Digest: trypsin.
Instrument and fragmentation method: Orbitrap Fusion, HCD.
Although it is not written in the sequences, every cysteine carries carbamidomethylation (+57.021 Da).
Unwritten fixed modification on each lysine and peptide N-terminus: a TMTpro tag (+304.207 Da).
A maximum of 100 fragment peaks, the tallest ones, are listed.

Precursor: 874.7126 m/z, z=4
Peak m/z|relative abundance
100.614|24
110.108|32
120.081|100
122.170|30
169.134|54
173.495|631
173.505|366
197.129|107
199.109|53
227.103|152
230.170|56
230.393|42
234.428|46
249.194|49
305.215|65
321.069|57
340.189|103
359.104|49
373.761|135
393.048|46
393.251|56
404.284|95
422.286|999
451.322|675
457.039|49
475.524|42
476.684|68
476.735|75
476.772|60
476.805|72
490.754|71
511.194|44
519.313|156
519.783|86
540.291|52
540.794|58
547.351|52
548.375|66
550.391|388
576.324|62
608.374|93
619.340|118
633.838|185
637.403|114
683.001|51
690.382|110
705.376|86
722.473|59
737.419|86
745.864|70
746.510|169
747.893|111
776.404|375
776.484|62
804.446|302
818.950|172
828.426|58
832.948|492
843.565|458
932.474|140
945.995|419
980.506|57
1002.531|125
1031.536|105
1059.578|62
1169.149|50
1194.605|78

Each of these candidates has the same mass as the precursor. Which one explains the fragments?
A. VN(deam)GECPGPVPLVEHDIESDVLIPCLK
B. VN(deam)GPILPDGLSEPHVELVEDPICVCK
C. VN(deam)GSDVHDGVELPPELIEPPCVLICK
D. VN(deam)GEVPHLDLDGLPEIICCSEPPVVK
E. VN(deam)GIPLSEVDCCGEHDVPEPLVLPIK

D - VN(deam)GEVPHLDLDGLPEIICCSEPPVVK.

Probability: 99%
What each peak is: int. VP-CO (169.134), int. VP (197.129), int. PE-CO (199.109), int. PE (227.103), cleaved tag (305.215), int. CC (321.069), int. LPE (340.189), y4^2 (373.761), int. PPVV (393.251), b1 (404.284), y5^2 (422.286), y1 (451.322), b2 (519.313), b7^2 (519.783), y2 (550.391), b9^2 (633.838), b10^2 (690.382), b4 (705.376), y4 (746.510), b11^2 (747.893), b12^2 (776.404), b5 (804.446), b13^2 (832.948), y5 (843.565), b15^2 (945.995), b16^2 (1002.531), y25^3 (1031.536)